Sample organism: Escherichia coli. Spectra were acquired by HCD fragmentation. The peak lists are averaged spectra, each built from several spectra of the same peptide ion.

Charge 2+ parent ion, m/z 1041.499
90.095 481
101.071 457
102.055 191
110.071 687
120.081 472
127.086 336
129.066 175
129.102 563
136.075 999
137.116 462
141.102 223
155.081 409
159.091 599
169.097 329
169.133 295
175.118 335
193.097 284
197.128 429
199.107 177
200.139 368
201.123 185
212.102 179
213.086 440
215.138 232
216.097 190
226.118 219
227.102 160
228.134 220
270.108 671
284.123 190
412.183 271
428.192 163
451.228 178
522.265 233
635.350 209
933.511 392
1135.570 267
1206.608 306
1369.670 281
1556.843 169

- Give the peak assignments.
  102.06 [E immonium], 110.07 [H immonium], 127.09 [a2], 136.08 [Y immonium], 155.08 [b2], 159.09 [W immonium], 213.09 [int(PD)], 270.11 [b3], 451.23 [y3], 522.27 [y4], 635.35 [y5], 933.51 [y8], 1135.57 [y10], 1206.61 [y11], 1369.67 [y12]

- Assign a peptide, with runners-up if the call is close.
  #1 GPDWSGIYASDNAILAHER[+10.0083] (prob. 99%)

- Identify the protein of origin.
  Asparagine synthetase B [glutamine-hydrolyzing] (asnB, P22106), residues 32 to 50.

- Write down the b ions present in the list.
  b2 and b3.

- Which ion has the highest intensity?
  m/z 136.075 represents Y immonium, namely the immonium ion of tyrosine.